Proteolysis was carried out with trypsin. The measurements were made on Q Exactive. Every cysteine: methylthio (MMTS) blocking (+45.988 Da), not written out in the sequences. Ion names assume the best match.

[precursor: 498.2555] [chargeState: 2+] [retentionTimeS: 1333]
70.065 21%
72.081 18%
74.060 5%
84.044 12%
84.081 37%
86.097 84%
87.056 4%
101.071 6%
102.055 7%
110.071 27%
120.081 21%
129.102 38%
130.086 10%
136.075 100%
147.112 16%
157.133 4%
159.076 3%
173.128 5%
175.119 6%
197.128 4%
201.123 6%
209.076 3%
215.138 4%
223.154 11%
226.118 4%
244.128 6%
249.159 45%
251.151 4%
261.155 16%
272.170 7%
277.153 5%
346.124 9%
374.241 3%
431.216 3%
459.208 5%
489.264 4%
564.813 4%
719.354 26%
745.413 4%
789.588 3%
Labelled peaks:
* 147.112 = y1
* 261.155 = y2
* 374.241 = y3
* 489.264 = y4
* 719.354 = y6
* 277.153 = b2
* 129.102 = y1-H2O
* 130.086 = y1-NH3
* 244.128 = y2-NH3
* 249.159 = a2
* 197.128 = internal-LT-H2O
* 215.138 = internal-LT
* 346.124 = internal-TED
* 459.208 = internal-LTED
* 74.060 = imm. T
* 84.044 = imm. E-H2O
* 84.081 = imm. K-NH3
* 86.097 = imm. L/I
* 87.056 = imm. N
* 102.055 = imm. E
* 136.075 = imm. Y
Peptide: YLTEDINK
Match confidence: high
Mods: none; Molecular formula: C44H70N10O16; Calculated monoisotopic mass: 994.4971 Da; Mass error: -0.7 ppm; Explained intensity: 73%; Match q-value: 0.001; Precursor neutral mass: 994.496 Da